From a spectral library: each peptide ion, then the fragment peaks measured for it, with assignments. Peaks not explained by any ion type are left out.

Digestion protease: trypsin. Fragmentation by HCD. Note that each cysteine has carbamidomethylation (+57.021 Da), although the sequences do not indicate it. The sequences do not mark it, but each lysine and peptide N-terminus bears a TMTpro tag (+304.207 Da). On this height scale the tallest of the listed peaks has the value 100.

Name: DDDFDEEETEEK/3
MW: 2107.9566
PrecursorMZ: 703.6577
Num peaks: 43
102.054 38 imm(E)
120.080 22 imm(F)
203.102 11 int. ET-28
213.086 18 int. ET-18
217.081 4 int. DE-28
231.096 18 int. ET
241.081 26 int. EE-18
245.076 25 int. DE
259.091 26 int. EE
263.101 9 int. DF
281.678 4 y2-18^2
305.213 9 whole tag
342.128 10 int. EET-18
346.199 3 y3-18^2
356.107 5 int. DEE-18
360.138 4 int. EET
374.118 5 int. DEE
420.240 10 b1
451.318 93 y1
535.266 13 b2
562.350 17 y2-18
580.360 100 y2
650.292 76 b3
691.391 11 y3-18
709.402 39 y3
769.365 6 a4
792.438 4 y4-18
797.360 52 b4
810.449 31 y4
894.376 3 b5-18
912.386 85 b5
921.480 6 y5-18
939.491 8 y5
1013.433 7 a6
1041.428 52 b6
1142.474 4 a7
1143.477 4 a7 M+1
1152.459 2 b7-18
1153.462 3 b7-18 M+1
1170.469 25 b7
1171.472 26 b7 M+1
1299.510 9 b8
1300.513 11 b8 M+1
Posterior probability: 0.99

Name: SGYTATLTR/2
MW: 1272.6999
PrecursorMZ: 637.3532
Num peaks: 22
136.075 13 imm(Y)
158.091 20 y1-17
175.118 100 y1
259.139 42 y2-17
276.165 11 y2
305.213 33 whole tag
372.222 10 y3-17
392.245 31 b1
490.295 11 y4
561.332 10 y5
584.334 15 a3
612.328 29 b3
628.349 50 precursor-18^2
662.378 13 y6
695.364 18 b4-18
713.375 41 b4
784.411 53 b5
867.447 38 b6-18
882.463 32 y8
885.458 60 b6
980.533 12 b7-18
998.541 23 b7
Posterior probability: 0.99

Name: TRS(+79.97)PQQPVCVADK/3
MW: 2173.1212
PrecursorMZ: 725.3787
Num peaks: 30
226.117 9 int. PQ
305.213 34 whole tag
316.194 21 b3-98^2
354.175 14 int. PQQ
357.157 14 int. PVC
365.182 26 b3^2
451.317 100 y1
477.737 25 b5^2
492.779 15 b6-98^2
532.761 10 b6-18^2
541.767 76 b6^2
546.802 10 y7^2
562.357 11 b2
566.344 38 y2
631.381 78 b3-98
637.380 77 y3
639.827 14 b8^2
640.328 15 b8^2 M+1
692.718 48 precursor-98^3
719.708 31 precursor-17^3
719.839 10 b9^2
720.340 10 b9^2 M+1
723.386 11 y10^2
736.448 33 y4
896.478 49 y5
984.548 11 b6-98
1082.522 9 b6
1083.527 11 b6 M+1
1092.597 73 y7
1203.633 11 y8-17
Posterior probability: 0.98